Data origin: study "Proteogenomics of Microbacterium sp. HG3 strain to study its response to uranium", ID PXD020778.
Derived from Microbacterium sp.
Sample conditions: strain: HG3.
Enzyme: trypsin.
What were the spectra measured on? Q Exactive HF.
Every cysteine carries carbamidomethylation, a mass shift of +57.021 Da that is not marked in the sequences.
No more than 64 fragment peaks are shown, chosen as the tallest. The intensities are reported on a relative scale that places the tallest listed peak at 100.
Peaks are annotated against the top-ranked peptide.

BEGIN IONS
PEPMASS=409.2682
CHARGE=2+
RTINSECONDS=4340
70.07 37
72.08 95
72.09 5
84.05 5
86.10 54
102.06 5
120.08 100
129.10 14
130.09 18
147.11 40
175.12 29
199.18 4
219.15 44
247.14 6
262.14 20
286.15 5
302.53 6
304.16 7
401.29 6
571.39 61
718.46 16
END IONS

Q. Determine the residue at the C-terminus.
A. Arginine, symbol R.

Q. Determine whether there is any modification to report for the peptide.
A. No modifications to list.

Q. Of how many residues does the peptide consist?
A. 7 amino acid residues.

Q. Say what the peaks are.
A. 175.12 y1+ +R, 401.29 y3+ +IL, 571.39 y5+ +GL, 718.46 y6+ +F, 247.14 b2+ +VF, 304.16 b3+ +G, 286.15 b3-H2O+, 219.15 a2+, 72.08 imm(V), 86.10 imm(L/I), 120.08 imm(F)

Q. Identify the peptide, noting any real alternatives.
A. VFGLILR, 99%